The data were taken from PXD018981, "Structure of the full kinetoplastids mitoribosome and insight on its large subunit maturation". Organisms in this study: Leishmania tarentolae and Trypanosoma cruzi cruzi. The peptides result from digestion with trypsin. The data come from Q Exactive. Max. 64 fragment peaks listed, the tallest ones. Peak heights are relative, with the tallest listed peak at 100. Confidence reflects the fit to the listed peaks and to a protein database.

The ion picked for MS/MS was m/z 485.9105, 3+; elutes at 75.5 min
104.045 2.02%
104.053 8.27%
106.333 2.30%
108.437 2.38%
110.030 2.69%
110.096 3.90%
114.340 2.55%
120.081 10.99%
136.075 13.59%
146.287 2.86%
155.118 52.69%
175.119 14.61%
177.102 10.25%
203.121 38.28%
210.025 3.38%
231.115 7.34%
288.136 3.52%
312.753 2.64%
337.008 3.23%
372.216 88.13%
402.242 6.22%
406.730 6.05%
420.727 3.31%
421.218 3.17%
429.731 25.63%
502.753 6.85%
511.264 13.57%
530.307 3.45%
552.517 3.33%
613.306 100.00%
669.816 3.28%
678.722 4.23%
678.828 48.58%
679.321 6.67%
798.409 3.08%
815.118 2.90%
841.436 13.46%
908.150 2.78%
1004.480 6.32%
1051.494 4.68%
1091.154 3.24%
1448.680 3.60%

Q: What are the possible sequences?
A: VMGFYN(+0.98)GRQGAVR
Match probability: 99%

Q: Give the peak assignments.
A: y11²⁺ = 613.31; y7²⁺ = 372.22; y12²⁺ = 678.83; a2 = 203.12; y8²⁺ = 429.73; y1 = 175.12; imm Y = 136.08; y9²⁺ = 511.26; y8-NH3 = 841.44; imm F = 120.08; imm M = 104.05; b2 = 231.12; y9-NH3²⁺ = 502.75; y9-NH3 = 1004.48; y4 = 402.24; b3 = 288.14; y5 = 530.31; y8-NH3²⁺ = 421.22

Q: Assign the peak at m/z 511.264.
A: The signal at m/z 511.264 corresponds to y9²⁺, namely the last 9 residues (YNGRQGAVR), charge 2+.

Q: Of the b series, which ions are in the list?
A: b2 and b3.

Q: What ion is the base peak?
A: m/z 613.306 corresponds to y11²⁺, i.e. the last 11 residues (GFYNGRQGAVR), charge 2+.